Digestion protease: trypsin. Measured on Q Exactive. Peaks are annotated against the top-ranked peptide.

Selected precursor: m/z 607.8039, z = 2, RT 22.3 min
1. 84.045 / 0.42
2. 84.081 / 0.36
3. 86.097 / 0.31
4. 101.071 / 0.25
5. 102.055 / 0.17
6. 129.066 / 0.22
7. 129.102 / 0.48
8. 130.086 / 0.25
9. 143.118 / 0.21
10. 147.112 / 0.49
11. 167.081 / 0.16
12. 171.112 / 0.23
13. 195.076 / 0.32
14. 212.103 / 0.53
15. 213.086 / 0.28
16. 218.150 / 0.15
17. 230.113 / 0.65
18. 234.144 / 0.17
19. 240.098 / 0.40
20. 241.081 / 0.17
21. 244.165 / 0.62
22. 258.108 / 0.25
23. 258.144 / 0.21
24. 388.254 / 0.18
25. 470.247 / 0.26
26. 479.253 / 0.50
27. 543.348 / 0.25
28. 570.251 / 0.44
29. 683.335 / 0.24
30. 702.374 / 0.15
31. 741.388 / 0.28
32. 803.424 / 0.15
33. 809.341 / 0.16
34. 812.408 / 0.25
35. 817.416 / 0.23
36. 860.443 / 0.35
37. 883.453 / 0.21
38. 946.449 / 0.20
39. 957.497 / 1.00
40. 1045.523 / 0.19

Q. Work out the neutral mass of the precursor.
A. Result 1213.593 Da; calc: (m/z − 1.00728) × 2.

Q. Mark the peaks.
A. y1 (147.112), y3 (388.254), y6 (702.374), y7 (803.424), y8 (860.443), y9 (957.497), y9++ (479.253), b2 (258.108), y1-H2O (129.102), y1-NH3 (130.086), y2-NH3 (258.144), y9-H2O++ (470.247), b2-H2O (240.098), b2-NH3 (241.081), b8-H2O (809.341), a1 (101.071), a2 (230.113), internal-PGTNAE (570.251), imm(E-H2O) (84.045), imm(K-NH3) (84.081), imm(L/I) (86.097), imm(E) (102.055)

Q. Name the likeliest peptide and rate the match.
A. QEPGTNAEIQK
ID confidence: near certain

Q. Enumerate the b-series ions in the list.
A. b2.

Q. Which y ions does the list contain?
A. y1, y3, y6, y7, y8 and y9.

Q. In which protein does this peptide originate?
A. Glutathione peroxidase (MEDL_57120, A0A8S3UFQ4), residues 159 to 169 (shared; other genes: 1).